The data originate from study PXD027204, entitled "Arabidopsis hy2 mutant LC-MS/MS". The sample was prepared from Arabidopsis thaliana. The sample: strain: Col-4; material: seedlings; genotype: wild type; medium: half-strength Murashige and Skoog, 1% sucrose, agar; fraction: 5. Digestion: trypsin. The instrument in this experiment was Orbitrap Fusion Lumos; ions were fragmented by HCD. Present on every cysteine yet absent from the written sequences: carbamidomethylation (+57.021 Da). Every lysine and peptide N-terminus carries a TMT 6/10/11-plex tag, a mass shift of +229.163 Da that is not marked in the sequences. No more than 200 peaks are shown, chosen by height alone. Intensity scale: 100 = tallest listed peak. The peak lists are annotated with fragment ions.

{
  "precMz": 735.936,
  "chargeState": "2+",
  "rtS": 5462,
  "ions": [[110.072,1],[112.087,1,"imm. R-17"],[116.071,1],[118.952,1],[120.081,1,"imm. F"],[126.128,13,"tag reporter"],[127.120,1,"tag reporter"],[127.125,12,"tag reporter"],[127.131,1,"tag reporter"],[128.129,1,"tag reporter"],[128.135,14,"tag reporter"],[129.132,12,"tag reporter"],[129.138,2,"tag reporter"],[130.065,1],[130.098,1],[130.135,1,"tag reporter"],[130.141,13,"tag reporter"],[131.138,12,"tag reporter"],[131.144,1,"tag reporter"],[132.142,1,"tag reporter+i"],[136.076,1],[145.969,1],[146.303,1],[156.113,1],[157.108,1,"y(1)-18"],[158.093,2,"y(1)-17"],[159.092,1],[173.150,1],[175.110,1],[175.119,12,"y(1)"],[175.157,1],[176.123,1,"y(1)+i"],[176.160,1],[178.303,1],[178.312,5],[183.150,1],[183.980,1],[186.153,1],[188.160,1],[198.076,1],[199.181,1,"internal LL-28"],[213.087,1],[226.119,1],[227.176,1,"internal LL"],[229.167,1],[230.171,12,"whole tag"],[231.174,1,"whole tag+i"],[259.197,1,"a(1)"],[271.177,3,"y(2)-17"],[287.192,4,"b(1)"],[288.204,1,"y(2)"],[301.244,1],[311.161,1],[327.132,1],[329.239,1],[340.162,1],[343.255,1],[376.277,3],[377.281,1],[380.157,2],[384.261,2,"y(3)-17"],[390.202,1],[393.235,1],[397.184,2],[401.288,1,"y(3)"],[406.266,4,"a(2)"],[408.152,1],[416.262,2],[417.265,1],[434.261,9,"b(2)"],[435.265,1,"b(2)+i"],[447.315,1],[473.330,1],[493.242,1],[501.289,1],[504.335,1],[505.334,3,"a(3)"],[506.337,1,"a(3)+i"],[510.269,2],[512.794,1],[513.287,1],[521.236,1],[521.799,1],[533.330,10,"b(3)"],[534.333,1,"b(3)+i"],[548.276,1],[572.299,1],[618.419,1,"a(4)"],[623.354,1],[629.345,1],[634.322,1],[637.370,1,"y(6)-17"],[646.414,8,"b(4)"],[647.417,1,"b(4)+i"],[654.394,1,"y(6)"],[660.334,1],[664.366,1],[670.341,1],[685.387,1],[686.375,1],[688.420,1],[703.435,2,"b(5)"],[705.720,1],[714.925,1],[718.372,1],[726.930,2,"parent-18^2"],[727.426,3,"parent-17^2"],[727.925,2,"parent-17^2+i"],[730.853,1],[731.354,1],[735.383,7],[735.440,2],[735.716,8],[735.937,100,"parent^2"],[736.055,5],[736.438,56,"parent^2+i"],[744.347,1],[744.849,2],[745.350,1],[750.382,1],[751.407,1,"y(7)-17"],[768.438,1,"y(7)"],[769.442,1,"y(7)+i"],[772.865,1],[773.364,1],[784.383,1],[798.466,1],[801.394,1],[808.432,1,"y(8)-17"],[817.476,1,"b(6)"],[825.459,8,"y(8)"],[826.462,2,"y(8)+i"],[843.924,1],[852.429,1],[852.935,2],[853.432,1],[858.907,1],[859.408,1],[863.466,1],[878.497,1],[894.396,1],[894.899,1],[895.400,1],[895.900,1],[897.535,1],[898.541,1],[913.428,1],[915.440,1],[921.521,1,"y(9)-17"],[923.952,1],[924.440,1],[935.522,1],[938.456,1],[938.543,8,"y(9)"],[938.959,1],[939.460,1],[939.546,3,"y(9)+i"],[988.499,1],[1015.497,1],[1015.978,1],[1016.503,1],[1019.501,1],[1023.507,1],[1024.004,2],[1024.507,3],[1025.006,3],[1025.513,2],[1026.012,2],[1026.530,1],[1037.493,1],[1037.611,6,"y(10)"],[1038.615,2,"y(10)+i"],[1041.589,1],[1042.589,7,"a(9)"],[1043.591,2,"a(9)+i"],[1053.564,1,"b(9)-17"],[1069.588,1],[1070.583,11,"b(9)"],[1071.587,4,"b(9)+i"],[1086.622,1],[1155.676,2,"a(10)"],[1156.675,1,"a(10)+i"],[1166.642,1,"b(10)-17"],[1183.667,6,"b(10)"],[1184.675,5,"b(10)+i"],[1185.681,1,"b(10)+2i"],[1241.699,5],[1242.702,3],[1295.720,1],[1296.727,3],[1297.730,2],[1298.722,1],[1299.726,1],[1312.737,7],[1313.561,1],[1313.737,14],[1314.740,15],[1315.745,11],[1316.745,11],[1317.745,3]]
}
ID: GFVLGND[-18.0106]GVLLR
Conf.: 85%
Other possibilities: -
Elemental formula: C65[13C]4H112N17[15N]O17
Bonds covered: 9 of 11
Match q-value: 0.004
Measured neutral mass: 1469.857 Da
Residues the ladder does not order: D7-V9